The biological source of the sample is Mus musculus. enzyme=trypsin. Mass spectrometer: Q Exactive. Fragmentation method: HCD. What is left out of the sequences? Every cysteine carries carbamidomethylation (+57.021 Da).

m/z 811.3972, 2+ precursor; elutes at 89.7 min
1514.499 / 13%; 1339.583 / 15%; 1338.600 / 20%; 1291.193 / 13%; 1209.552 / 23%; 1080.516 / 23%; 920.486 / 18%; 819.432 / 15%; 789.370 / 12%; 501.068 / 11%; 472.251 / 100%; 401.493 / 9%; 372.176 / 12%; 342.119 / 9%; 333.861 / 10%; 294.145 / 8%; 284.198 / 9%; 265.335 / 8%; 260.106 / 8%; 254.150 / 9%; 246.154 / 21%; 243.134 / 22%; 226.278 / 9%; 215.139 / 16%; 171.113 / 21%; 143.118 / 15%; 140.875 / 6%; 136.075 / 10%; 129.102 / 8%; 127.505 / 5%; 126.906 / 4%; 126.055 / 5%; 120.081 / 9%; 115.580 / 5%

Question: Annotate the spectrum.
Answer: 120.081 = imm. F | 143.118 = a2 | 171.113 = b2 | 215.139 = int LE-CO | 243.134 = int LE | 246.154 = y2 | 284.198 = b3 | 372.176 = int LEE | 472.251 = y4 | 819.432 = y7 | 920.486 = y8 | 1080.516 = y9 | 1209.552 = y10 | 1338.600 = y11

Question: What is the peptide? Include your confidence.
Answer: AVLEECTSFIPEAR 0.99

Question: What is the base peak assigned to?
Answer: m/z: 472.251 | Ion: y4 | Description: the last 4 residues (PEAR), charge 1+

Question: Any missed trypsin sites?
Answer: None present.